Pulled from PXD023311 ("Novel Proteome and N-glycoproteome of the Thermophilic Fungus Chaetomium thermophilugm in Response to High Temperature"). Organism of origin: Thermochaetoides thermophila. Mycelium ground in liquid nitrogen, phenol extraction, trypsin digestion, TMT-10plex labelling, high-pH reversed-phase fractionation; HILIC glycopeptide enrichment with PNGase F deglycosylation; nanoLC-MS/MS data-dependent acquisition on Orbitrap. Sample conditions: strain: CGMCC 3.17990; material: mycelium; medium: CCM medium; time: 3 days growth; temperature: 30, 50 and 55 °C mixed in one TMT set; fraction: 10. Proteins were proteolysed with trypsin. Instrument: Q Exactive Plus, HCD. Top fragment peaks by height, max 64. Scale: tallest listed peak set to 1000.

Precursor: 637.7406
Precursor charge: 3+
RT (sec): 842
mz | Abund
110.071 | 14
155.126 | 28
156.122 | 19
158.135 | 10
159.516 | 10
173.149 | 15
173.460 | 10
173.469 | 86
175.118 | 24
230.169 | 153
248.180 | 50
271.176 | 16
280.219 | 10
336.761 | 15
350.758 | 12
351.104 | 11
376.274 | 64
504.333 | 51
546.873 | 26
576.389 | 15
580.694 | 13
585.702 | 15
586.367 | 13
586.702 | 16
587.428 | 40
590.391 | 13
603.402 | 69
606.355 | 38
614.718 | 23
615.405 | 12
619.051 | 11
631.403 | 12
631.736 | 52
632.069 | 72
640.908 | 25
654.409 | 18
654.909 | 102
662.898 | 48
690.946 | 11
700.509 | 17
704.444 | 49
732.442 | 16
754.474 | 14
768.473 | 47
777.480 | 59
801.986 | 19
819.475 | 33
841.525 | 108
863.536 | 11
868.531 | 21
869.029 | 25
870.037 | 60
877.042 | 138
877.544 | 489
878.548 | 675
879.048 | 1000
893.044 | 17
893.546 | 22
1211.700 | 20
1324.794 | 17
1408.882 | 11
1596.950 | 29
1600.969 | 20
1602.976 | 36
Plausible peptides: {"[+229.1629]-K[+229.1629]LRDHILNSK[+229.1629]": "80%"}
Marked peaks: imm. H (110.071), tag ion (230.169), b2^2 (350.758), y1 (376.274), b1 (587.428), y8^2 (606.355), precursor-18^3 (631.736), precursor-17^3 (632.069), y9^2 (662.898), b2 (700.509), b9^2 (768.473), y8 (1211.700), y9 (1324.794)